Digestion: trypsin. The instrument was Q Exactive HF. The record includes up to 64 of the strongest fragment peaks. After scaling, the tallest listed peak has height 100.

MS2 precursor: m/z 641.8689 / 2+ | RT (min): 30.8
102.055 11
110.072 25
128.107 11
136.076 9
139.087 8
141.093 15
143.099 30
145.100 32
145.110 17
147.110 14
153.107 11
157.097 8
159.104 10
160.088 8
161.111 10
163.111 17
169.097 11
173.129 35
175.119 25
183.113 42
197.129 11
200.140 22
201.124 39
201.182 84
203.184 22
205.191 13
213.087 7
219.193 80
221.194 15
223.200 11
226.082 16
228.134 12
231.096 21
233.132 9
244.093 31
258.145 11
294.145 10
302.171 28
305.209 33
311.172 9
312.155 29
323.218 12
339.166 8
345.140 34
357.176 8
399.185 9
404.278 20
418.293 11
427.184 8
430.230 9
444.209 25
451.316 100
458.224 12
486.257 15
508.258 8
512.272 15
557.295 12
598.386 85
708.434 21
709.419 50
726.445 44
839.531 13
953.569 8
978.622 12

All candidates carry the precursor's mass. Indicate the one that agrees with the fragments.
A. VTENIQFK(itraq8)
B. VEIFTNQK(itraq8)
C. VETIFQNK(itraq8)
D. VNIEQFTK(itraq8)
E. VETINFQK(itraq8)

It is A, VTENIQFK(itraq8).

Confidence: firm
What each peak is: immonium E at 102.055 | a(2) at 173.129 | b(2)-H2O at 183.113 | b(2) at 201.124 | a(3) at 302.171 | b(3)-H2O at 312.155 | int. ENI-H2O at 339.166 | int. TEN at 345.140 | int. ENI at 357.176 | b(4)-NH3 at 427.184 | b(4) at 444.209 | y(1) at 451.316 | int. TENI at 458.224 | b(5) at 557.295 | y(2) at 598.386 | y(3)-H2O at 708.434 | y(3)-NH3 at 709.419 | y(3) at 726.445 | y(4) at 839.531 | y(5) at 953.569